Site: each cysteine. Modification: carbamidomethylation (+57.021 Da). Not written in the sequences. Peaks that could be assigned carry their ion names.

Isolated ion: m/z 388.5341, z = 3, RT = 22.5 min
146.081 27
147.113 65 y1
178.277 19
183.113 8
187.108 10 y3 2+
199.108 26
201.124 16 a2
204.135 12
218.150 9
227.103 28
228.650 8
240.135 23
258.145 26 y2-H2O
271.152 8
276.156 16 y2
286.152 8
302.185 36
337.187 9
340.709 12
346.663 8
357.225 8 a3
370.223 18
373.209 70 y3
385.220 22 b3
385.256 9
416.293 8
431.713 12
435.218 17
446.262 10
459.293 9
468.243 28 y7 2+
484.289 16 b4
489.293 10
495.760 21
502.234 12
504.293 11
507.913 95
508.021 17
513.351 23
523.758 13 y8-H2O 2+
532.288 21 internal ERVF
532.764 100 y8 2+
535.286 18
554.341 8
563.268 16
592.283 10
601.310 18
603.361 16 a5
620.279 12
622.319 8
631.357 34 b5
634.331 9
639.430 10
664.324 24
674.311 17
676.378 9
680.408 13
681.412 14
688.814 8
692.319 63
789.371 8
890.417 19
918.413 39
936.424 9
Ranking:
- VERVFCPEK | 99%
Mods: only the fixed ones
Calculated monoisotopic mass: 1162.5805 Da
Share of listed intensity explained: 35%
Bond coverage: 8 of 8
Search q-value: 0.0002
Organism: Homo sapiens
Precursor neutral mass: 1162.580 Da
Order not fixed by the main ion series: none

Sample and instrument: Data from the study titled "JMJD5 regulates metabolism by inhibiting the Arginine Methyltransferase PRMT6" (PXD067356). Species listed for the study: Homo sapiens and Mus musculus. Recorded for this sample: genotype: JMJD5 wild type. The protease used was trypsin. Data were collected with HCD fragmentation on Orbitrap Fusion Lumos.